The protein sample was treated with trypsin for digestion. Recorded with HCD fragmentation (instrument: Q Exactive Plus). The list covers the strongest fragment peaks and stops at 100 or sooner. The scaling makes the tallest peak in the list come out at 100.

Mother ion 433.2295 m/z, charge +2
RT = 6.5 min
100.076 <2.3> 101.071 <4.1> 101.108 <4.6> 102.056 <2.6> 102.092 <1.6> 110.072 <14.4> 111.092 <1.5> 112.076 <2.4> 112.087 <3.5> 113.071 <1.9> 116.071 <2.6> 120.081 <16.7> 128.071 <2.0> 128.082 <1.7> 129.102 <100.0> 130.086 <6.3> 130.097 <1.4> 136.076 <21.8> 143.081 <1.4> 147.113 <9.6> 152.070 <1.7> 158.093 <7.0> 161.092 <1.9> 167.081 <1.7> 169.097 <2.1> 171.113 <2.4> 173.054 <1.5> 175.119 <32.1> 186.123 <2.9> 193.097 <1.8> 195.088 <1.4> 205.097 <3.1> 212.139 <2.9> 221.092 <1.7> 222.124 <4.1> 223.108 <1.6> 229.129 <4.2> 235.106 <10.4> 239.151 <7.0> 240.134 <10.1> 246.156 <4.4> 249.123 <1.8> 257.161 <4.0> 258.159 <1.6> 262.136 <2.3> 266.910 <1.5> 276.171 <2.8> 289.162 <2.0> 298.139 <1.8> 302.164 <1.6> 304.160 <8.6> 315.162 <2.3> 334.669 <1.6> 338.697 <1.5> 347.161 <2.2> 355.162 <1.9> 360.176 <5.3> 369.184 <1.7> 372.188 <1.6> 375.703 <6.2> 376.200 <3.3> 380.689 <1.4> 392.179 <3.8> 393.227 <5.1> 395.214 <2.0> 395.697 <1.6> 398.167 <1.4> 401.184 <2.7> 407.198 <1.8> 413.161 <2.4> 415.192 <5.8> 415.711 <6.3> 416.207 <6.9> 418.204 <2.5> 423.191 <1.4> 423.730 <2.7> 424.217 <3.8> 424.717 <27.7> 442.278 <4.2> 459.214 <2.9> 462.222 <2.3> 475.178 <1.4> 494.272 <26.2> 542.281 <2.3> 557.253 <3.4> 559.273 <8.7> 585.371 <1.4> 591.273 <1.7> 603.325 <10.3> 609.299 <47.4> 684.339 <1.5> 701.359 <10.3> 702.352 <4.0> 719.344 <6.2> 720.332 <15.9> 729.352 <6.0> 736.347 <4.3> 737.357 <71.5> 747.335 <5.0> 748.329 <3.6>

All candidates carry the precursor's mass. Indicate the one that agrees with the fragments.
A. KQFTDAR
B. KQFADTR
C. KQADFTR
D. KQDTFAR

KQDTFAR, option D. How many b and y ions match? 7 for A, 7 for B, 6 for C and 9 for D.

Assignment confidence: confident, 99%
Ions assigned: 101.071 imm Q | 101.108 a1 | 112.087 imm R-NH3 | 120.081 imm F | 158.093 y1-NH3 | 175.119 y1 | 229.129 y2-NH3 | 239.151 b2-H2O | 240.134 b2-NH3 | 246.156 y2 | 249.123 int(TF) | 257.161 b2 | 355.162 b3-NH3 | 360.176 y6-H2O 2+ | 369.184 y6 2+ | 372.188 b3 | 376.200 y3-NH3 | 393.227 y3 | 424.717 parent-NH3 2+ | 494.272 y4 | 609.299 y5 | 719.344 y6-H2O | 720.332 y6-NH3 | 737.357 y6